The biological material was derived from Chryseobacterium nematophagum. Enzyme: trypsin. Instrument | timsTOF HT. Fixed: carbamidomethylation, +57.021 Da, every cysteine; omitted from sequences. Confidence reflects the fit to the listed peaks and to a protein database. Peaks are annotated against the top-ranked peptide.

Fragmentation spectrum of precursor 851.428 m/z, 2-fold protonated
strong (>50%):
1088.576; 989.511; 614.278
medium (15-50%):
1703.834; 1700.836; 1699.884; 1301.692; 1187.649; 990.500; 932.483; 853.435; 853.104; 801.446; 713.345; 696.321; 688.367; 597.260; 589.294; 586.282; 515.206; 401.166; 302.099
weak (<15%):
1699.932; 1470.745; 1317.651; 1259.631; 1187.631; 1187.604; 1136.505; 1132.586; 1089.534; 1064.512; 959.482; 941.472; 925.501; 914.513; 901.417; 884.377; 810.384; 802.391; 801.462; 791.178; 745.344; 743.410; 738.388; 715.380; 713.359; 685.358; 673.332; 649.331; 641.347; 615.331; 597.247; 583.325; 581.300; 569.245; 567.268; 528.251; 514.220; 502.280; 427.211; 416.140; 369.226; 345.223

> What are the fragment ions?
345.223: y3 +AVR, 589.294: y5 +DE, 688.367: y6 +V, 801.446: y7 +L, 932.483: y8 +M, 989.511: y9 +G, 1088.576: y10 +V, 1187.649: y11 +V, 1301.692: y12 +N, 302.099: b3 +DDA, 401.166: b4 +V, 515.206: b5 +N, 614.278: b6 +V, 713.345: b7 +V, 901.417: b9 +GM, 597.247: b6-NH3, 696.321: b7-NH3, 884.377: b9-NH3, 586.282: a6

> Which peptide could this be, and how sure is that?
1. DDAVNVVGMLVDEAVR, probability 0.99

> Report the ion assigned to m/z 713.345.
m/z: 713.345 | Ion: b7 | Description: the first 7 residues (DDAVNVV), charge 1+

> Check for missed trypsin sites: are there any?
None present.